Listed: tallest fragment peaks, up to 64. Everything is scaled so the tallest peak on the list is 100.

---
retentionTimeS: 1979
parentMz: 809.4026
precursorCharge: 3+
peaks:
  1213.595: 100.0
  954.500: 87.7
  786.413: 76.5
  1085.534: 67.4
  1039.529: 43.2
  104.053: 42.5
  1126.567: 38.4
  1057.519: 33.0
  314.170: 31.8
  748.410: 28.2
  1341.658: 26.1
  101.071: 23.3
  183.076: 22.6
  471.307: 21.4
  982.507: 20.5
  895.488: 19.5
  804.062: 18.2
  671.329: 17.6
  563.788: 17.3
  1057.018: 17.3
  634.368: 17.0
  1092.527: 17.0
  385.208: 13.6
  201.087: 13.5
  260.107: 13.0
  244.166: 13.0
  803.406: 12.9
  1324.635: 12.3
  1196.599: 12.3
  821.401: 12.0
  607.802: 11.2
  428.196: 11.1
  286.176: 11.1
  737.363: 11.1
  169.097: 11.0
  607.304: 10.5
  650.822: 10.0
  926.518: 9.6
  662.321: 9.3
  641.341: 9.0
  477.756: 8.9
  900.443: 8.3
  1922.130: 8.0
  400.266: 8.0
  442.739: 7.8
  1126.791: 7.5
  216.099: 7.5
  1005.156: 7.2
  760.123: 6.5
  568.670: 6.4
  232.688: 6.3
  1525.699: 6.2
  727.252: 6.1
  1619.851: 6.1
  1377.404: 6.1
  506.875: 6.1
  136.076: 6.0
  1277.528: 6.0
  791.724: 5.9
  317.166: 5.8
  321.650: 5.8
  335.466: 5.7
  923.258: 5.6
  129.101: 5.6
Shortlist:
- (+42.01)-SALASRSAPAMQSSGSFNYARPK (secure)
Formula: C103H164N32O34S | Mass error: +2.1 ppm | Matched intensity: 82%
Peak identities: 244.166: y2, 400.266: y3, 471.307: y4, 634.368: y5, 748.410: y6, 895.488: y7, 982.507: y8, 1039.529: y9, 1126.567: y10, 563.788: y10^2, 1341.658: y12, 671.329: y12^2, 1057.018: y20^2, 201.087: b2, 314.170: b3, 385.208: b4, 786.413: b8, 954.500: b10, 477.756: b10^2, 1085.534: b11, 1213.595: b12, 607.304: b12^2, 650.822: b13^2, 129.101: y1-18, 1324.635: y12-17, 662.321: y12-18^2, 1525.699: y14-18, 183.076: b2-18, 286.176: a3, 803.406: p-18^3, 169.097: int. AP, 216.099: int. QS, 260.107: int. MQ, 428.196: int. PAMQ, 101.071: imm. Q, 104.053: imm. M, 136.076: imm. Y, 607.802: b12^2 iso1, 1057.519: y20^2 iso1

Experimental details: Sample origin: Homo sapiens. Fragmentation mode: HCD.